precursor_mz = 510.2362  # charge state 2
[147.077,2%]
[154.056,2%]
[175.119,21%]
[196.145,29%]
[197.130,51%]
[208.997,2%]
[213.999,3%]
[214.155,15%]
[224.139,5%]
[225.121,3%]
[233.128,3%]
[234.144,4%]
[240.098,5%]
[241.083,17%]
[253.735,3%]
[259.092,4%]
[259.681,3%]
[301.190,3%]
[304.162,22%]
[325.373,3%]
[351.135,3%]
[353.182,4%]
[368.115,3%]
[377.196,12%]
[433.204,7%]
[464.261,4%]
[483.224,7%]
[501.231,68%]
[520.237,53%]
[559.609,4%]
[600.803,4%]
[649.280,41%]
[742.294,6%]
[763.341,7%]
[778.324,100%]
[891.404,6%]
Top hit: QIEESEER, probability 99%
Modified residues: none
Monoisotopic mass: 1018.4567 Da
Error: +1.1 ppm
Matched intensity: 69%
Measured neutral mass: 1018.458 Da
Order not shown by the fragments: none
Ion assignments: 778.324 [y6]; 501.231 [parent-H2O^2]; 520.237 [y4]; 649.280 [y5]; 304.162 [y2]; 175.119 [y1]; 241.083 [int(EE-H2O)]; 214.155 [a2]; 433.204 [y3]; 891.404 [y7]; 224.139 [b2-H2O]; 353.182 [b3-H2O]; 259.092 [int(EE)]; 225.121 [b2-NH3]

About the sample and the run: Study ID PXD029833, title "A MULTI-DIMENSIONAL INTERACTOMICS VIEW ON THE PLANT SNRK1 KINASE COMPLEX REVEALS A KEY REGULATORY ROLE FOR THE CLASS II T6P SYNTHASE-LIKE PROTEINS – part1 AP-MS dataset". Sample from Arabidopsis thaliana. The proteins were cleaved with trypsin.